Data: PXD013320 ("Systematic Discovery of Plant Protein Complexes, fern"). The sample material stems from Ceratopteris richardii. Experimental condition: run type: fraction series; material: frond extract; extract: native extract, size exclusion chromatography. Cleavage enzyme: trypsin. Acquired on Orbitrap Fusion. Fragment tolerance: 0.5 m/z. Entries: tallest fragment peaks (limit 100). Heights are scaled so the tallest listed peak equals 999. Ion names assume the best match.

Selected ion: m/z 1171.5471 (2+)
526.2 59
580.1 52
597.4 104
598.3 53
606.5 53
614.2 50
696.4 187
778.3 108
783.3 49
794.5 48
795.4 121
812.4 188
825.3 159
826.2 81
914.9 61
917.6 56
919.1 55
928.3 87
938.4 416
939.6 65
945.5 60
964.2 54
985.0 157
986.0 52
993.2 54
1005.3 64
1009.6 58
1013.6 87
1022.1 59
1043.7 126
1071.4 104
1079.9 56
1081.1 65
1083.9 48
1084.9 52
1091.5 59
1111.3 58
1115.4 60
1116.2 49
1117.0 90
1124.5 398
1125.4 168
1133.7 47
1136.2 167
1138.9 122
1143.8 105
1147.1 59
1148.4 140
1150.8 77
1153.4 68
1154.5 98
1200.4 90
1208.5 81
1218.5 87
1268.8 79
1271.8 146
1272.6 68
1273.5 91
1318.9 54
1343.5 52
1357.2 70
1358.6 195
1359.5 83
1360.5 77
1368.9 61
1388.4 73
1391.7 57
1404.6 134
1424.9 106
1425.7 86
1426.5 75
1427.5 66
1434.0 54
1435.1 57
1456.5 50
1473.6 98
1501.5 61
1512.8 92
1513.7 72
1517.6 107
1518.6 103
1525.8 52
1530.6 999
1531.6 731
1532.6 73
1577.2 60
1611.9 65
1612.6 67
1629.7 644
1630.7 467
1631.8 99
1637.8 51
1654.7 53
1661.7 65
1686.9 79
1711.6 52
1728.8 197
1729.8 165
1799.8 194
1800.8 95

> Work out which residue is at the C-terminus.
Lysine [K].

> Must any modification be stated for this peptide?
No.

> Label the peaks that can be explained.
y6	825.3
y7	938.4
y8	1124.5
y10	1358.6
y11	1473.6
y12	1530.6
y13	1629.7
y14	1728.8
y15	1799.8
b6	614.2
b8	812.4
b11	1071.4
b12	1218.5
b13	1404.6
b14	1517.6
b5-NH3	526.2
b8-NH3	795.4
b12-H2O	1200.4
y6 13C	826.2
y7 13C	939.6
y8 13C	1125.4
y10 13C	1359.5
b14 13C	1518.6
y12 13C	1531.6
y13 13C	1630.7
y14 13C	1729.8
y15 13C	1800.8

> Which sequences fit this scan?
NQDGQAVVGDSFWLSNQYWK - 99%

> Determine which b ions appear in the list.
b6, b8, b11, b12, b13 and b14.

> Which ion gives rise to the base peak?
For m/z 1530.6, the assignment is y12: the last 12 residues (GDSFWLSNQYWK), charge 1+.